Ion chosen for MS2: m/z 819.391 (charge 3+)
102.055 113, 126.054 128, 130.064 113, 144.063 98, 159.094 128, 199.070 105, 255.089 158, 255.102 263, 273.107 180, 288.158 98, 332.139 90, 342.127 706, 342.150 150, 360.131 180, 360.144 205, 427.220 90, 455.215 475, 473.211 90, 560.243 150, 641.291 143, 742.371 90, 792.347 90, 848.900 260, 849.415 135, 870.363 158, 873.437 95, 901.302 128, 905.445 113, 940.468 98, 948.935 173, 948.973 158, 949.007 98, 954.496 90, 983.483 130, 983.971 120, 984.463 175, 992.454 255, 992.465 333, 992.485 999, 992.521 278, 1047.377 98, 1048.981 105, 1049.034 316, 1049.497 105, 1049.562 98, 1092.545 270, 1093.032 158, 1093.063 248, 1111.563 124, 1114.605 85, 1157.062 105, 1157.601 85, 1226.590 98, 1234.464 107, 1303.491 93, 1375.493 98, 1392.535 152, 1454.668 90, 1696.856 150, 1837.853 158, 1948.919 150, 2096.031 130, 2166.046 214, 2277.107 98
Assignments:
ion	m/z
y5	641.29
y7 +ND	870.36
y9 +KL	1111.56
y10 +D	1226.59
y12 +EV	1454.67
y14++ +IE	848.90
y15++ +I	905.45
y16++ +S	948.97
y17++ +S	992.49
y18++ +I	1049.03
y19++ +S	1092.55
y20++ +E	1157.06
b1 +[Acetyl]-T	144.06
b2 +E	273.11
b3 +S	360.14
y16-NH3++	940.47
y17-H2O++	983.48
y17-NH3++	983.97
y19-H2O	2166.05
b2-H2O	255.10
b3-H2O	342.13
b4-H2O	455.22
b7-H2O	742.37
a3	332.14
imm(E)	102.06
Likeliest peptide: [Acetyl]-TESISSIIEEVDKLNDNHQDK (0.99)
Modifications: acetylation on the N-terminus | Chemical formula: C102H166N28O42 | Theoretical neutral mass: 2455.1714 Da | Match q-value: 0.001 | Source protein: Regulator of microtubule dynamics protein 1 (T265_02268, A0A074ZZQ7) | Position in protein: 2-22 | Organism: Opisthorchis viverrini | Measured neutral mass: 2455.151 Da | Order taken from the database: I8-E9, E10-V11, K13-L14, N15-D16, N17-K21

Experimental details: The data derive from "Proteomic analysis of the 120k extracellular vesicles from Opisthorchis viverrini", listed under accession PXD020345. The sample analysed here came from Opisthorchis viverrini. The sample: material: 120k extracellular vesicles from adult worm excretory/secretory products; medium: RPMI 1640 with 1% glucose; extract: surface peptides (trypsin shaving). Protein digestion was performed with trypsin. The instrument used was TripleTOF 6600.